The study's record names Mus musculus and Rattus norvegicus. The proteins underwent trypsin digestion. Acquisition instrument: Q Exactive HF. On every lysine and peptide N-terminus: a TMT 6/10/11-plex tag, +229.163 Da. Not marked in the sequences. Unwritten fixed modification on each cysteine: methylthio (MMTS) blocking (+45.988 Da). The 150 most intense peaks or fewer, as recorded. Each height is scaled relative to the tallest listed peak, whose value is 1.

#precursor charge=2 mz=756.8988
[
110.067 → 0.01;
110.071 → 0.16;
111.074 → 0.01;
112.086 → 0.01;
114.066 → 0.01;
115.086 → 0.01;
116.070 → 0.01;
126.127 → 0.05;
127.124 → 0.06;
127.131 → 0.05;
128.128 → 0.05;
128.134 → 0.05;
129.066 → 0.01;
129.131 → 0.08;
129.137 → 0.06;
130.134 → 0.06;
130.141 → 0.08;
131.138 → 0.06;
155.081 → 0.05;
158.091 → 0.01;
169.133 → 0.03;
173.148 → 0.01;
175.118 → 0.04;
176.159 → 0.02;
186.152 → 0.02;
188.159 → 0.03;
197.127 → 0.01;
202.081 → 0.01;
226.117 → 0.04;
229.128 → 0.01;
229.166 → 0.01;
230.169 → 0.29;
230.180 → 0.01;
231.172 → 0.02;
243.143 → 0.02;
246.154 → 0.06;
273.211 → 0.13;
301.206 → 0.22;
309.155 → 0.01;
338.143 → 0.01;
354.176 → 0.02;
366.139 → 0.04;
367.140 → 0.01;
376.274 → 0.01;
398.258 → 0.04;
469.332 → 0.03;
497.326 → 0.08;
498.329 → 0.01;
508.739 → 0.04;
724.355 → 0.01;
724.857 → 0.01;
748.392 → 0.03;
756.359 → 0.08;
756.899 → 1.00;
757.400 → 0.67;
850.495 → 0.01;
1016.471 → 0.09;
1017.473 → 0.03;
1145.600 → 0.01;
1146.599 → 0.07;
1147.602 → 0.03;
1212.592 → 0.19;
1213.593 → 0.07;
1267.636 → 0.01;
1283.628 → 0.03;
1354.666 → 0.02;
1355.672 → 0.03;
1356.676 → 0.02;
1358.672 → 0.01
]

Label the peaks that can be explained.
175.12 [y1], 246.15 [y2], 1016.47 [y10], 508.74 [y10++], 1212.59 [y12], 301.21 [b1], 398.26 [b2], 497.33 [b3], 850.50 [b7], 1267.64 [b11], 158.09 [y1-NH3], 229.13 [y2-NH3], 273.21 [a1], 469.33 [a3], 748.39 [prec-NH3++], 756.90 [prec++], 129.07 [int(GA)], 155.08 [int(PG)], 169.13 [int(PV-CO)], 197.13 [int(PV)], 202.08 [int(NS)], 226.12 [int(PGA)], 354.18 [int(PGAQ)], 112.09 [imm R-NH3], 230.17 [intact tag], 126.13 [reporter ion], 127.12 [reporter ion], 127.13 [reporter ion], 128.13 [reporter ion], 128.13 [reporter ion], 129.13 [reporter ion], 129.14 [reporter ion], 130.13 [reporter ion], 130.14 [reporter ion], 131.14 [reporter ion], 231.17 [intact tag isotope], 498.33 [b3 isotope], 757.40 [prec++ isotope], 1017.47 [y10 isotope], 1213.59 [y12 isotope]

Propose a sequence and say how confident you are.
APVPGAQNSSEAR, probability 99%

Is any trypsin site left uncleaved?
None.

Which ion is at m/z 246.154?
That peak, m/z 246.154, is y2: the last 2 residues (AR), charge 1+.

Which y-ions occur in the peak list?
y1, y2, y10 and y12.

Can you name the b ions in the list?
b1, b2, b3, b7 and b11.